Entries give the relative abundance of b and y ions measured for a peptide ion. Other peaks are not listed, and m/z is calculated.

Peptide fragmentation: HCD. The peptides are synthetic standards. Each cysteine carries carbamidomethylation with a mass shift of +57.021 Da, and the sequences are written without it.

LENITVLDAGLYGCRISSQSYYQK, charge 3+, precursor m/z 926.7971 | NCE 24
147.113/2 <y1>,
243.134/23 <b2>,
275.171/2 <y2>,
357.177/45 <b3>,
438.235/4 <y3>,
470.261/13 <b4>,
571.309/7 <b5>,
670.377/7 <b6>,
688.330/2 <y5>,
710.338/2 <y11 2+>,
738.849/6 <y12 2+>,
783.461/2 <b7>,
820.380/6 <y13 2+>,
838.427/2 <b15 2+>,
876.922/4 <y14 2+>,
894.969/6 <b16 2+>,
903.421/2 <y7>,
905.433/23 <y15 2+>,
940.952/23 <y16 2+>,
969.525/1 <b9>,
990.453/2 <y8>,
998.465/39 <y17 2+>,
1055.007/77 <y18 2+>,
1103.537/2 <y9>,
1104.541/44 <y19 2+>,
1155.065/100 <y20 2+>,
1211.607/11 <y21 2+>,
1259.638/2 <y10>,
1268.629/26 <y22 2+>,
1333.150/2 <y23 2+>

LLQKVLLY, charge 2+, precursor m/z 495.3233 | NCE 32
182.081/100 <y1>,
227.175/42 <b2>,
291.702/3 <b5 2+>,
295.165/27 <y2>,
355.234/13 <b3>,
438.781/3 <y7 2+>,
483.329/16 <b4>,
507.318/3 <y4>,
582.397/70 <b5>,
635.413/19 <y5>,
695.481/74 <b6>,
763.471/32 <y6>,
808.565/17 <b7>

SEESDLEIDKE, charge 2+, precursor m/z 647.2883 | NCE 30
148.060/13 <y1>,
217.082/100 <b2>,
276.155/25 <y2>,
346.124/22 <b3>,
391.182/37 <y3>,
433.157/4 <b4>,
504.266/30 <y4>,
548.183/7 <b5>,
633.309/28 <y5>,
661.268/6 <b6>,
746.393/23 <y6>,
790.310/6 <b7>,
861.420/20 <y7>,
948.452/47 <y8>,
1077.495/59 <y9>,
1206.537/1 <y10>

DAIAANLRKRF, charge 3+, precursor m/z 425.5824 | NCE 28
187.071/15 <b2>,
300.155/3 <b3>,
417.259/1 <y6 2+>,
452.777/17 <y7 2+>,
488.296/100 <y8 2+>,
544.838/59 <y9 2+>,
580.357/2 <y10 2+>

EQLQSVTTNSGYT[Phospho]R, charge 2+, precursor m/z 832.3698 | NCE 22
175.119/4 <y1>,
258.108/19 <b2>,
356.133/5 <y2>,
371.193/10 <b3>,
499.251/14 <b4>,
576.218/9 <y4>,
586.283/9 <b5>,
647.277/11 <y11 2+>,
663.250/12 <y5>,
685.352/15 <b6>,
703.819/22 <y12 2+>,
777.293/15 <y6>,
878.340/30 <y7>,
979.388/100 <y8>,
1078.456/26 <y9>,
1165.489/57 <y10>,
1293.547/10 <y11>,
1406.631/12 <y12>